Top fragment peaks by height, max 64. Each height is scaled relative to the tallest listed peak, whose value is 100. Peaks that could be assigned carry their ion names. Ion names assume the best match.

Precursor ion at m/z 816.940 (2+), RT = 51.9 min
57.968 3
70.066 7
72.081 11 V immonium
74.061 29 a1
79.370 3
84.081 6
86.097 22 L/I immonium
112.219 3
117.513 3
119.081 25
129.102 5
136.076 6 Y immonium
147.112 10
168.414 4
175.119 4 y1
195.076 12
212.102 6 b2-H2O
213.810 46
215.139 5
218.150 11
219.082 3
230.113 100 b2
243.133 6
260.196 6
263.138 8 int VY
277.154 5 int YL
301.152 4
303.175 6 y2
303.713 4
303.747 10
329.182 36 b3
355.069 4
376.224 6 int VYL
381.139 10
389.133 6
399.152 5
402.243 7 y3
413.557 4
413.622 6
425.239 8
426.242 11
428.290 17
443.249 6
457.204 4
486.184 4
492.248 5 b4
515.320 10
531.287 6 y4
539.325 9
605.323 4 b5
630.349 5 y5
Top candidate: TQVYLVNANVEVQR
How sure: secure
Modified residues: none; Formula: C71H117N21O23; Calculated mass: 1631.8631 Da; Intensity explained: 48%; Bonds covered: 9 of 13; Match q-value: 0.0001; From protein: DUF3290 domain-containing protein (FTRO_0040540, A0A3F3H128); Location: 134-147; Taxon: Fructobacillus tropaeoli

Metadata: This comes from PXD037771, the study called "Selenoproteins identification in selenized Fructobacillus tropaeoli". organism=Fructobacillus tropaeoli. Sample conditions: strain: CRL 2034; material: cell-free extract; medium: MRSf; time: 24 h growth; extract: size-exclusion chromatography selenium peak fraction, trypsin digest. Proteins were digested with trypsin. Fragment spectra were generated by HCD and measured on Q Exactive HF.